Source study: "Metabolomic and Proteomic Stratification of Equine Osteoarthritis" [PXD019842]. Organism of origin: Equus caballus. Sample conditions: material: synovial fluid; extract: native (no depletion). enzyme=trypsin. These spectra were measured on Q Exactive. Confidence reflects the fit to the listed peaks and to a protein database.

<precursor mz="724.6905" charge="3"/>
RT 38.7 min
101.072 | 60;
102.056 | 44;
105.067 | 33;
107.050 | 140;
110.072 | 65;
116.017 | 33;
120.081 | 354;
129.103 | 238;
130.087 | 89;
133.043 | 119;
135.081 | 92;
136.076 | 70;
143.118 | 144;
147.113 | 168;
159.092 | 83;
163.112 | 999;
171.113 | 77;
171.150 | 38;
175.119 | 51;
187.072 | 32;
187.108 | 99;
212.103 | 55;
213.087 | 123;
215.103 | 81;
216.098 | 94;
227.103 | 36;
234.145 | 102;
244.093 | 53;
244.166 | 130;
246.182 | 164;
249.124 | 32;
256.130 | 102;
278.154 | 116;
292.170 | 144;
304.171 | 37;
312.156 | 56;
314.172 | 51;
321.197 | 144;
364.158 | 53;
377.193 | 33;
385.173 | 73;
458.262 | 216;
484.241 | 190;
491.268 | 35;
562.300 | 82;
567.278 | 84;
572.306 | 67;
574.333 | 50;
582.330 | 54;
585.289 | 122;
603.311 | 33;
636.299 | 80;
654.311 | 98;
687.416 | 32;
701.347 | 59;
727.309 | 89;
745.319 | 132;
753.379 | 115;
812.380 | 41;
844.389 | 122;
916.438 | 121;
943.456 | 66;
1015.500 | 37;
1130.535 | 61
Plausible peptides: {"[Carbamidomethyl]-TPEVTC[Carbamidomethyl]VVVDVSQENPDVK": "70%", "something else": "30%"}
Precursor neutral mass: 2171.050 Da
Assignments:
y1: 147.113
y2: 246.182
y4: 458.262
y5: 572.306
y6: 701.347
y8: 916.438
y9: 1015.500
y10: 1130.535
b2: 256.130
b3: 385.173
b4: 484.241
b5: 585.289
b6: 745.319
b7: 844.389
b8: 943.456
y1-H2O: 129.103
y1-NH3: 130.087
y7-NH3: 812.380
b5-H2O: 567.278
b6-H2O: 727.309
internal PDV: 312.156
internal VVD: 314.172
imm(Q): 101.072
imm(E): 102.056
imm(C(cam)): 133.043